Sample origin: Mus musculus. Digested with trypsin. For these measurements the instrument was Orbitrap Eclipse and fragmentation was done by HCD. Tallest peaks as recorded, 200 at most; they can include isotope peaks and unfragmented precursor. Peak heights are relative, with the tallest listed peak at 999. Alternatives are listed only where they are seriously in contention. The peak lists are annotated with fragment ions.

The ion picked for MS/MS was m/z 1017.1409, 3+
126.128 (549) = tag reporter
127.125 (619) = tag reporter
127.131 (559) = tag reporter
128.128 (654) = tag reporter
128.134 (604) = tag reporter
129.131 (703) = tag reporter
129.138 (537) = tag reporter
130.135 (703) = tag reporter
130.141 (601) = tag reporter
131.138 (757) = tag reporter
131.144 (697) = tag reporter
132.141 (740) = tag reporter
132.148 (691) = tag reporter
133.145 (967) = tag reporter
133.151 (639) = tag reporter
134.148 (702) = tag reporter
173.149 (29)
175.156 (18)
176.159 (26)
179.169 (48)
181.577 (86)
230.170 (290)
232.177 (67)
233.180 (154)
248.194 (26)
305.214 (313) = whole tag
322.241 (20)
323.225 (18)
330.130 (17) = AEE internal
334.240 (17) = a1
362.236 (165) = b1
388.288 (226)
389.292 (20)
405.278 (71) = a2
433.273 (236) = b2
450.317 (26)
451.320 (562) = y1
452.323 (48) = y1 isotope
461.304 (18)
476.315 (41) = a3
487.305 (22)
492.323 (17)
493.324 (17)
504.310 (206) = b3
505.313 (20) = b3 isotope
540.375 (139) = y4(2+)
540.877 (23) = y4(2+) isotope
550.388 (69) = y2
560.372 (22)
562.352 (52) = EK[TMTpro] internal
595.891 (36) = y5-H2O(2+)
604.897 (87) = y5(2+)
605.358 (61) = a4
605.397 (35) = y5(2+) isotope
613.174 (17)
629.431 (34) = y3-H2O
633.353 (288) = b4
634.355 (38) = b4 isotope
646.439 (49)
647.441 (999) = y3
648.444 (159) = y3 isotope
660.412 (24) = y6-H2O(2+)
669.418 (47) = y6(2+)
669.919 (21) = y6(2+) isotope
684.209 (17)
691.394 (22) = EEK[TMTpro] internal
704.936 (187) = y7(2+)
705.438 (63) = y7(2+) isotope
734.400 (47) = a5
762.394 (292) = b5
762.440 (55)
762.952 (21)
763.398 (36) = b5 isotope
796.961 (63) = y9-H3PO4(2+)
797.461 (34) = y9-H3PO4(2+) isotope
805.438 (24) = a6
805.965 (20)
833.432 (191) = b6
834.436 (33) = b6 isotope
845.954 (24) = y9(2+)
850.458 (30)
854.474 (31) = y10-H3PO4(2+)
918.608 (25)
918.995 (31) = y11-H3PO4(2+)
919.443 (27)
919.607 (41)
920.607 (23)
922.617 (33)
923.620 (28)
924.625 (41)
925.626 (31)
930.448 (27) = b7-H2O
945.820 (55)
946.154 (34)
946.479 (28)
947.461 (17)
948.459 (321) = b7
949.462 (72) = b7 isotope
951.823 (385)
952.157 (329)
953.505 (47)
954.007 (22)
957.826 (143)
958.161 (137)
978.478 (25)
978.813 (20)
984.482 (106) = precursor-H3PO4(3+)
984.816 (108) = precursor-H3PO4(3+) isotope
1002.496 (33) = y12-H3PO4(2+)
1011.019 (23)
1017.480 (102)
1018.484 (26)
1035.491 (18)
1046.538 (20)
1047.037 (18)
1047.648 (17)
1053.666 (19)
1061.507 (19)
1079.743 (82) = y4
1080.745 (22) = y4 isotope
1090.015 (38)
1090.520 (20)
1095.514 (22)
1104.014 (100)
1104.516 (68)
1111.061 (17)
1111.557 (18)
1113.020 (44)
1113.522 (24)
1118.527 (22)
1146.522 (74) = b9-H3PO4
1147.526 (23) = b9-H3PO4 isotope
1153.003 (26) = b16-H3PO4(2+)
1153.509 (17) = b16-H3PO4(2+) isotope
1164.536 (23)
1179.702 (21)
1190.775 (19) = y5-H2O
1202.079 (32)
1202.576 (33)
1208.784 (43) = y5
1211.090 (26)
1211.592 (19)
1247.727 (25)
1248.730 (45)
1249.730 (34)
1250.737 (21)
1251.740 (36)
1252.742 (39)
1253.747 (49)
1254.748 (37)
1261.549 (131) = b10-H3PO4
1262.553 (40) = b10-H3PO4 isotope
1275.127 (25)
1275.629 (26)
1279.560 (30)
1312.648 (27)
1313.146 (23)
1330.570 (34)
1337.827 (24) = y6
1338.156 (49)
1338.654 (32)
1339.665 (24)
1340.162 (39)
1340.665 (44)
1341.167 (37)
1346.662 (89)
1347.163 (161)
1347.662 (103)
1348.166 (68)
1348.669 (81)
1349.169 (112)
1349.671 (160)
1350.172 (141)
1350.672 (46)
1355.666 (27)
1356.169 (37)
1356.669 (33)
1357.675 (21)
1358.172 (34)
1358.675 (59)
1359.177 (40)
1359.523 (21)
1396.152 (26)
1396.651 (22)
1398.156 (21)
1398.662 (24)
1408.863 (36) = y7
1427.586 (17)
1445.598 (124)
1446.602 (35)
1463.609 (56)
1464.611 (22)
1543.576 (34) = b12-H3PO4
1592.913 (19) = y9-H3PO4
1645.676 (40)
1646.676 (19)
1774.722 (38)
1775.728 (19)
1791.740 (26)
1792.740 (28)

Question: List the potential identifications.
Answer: [TMTpro]-GAAEEADS[Phospho]EDS[Phospho]DAEEK[TMTpro]PVK[TMTpro] (confidence 0.99)

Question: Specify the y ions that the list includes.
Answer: y1, y2, y3, y4, y5, y6, y7 and y9.

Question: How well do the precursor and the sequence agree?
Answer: Computed m/z 1017.1418, giving -0.9 ppm error.